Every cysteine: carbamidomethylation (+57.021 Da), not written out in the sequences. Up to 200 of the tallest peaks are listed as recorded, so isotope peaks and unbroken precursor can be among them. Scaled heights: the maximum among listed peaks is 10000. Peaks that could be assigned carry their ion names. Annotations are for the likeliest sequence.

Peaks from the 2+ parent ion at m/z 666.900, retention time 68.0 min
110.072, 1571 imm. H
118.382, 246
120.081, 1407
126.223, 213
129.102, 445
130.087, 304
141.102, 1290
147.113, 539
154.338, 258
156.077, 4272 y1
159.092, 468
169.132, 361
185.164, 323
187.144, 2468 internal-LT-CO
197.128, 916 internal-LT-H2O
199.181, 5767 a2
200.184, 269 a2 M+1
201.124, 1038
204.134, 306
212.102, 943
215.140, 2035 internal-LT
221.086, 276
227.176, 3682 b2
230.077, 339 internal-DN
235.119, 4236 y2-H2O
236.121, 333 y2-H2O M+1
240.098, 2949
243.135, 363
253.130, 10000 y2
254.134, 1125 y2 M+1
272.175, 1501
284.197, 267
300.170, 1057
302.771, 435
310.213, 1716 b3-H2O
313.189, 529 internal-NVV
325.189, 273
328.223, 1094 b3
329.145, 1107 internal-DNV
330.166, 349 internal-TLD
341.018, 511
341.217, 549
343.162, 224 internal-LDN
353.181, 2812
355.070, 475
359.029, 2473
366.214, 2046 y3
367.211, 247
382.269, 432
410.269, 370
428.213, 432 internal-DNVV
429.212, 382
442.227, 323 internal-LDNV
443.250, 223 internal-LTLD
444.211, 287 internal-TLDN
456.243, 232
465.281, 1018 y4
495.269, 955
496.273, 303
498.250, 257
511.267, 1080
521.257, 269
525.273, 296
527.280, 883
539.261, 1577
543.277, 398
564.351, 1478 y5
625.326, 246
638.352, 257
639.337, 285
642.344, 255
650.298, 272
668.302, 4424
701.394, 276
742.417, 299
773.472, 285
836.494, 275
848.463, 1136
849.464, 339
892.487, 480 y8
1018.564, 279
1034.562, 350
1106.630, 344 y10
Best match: LLTLDNVVVLPH
Certainty: 99%
Modified residues: none | Formula: C62H105N15O17 | Share of listed intensity explained: 56% | Bonds covered: 8 of 11 | Order taken from the database: D5-V7

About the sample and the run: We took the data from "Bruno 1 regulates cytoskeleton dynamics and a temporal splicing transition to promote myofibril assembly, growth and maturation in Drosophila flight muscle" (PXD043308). The material is from Drosophila melanogaster. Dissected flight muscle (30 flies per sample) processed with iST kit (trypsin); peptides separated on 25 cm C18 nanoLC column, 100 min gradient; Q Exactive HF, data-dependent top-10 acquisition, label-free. Recorded for this sample: material: flight muscle. The sample was digested using trypsin. Mass spectrometer: Q Exactive HF. Fragmentation method: HCD.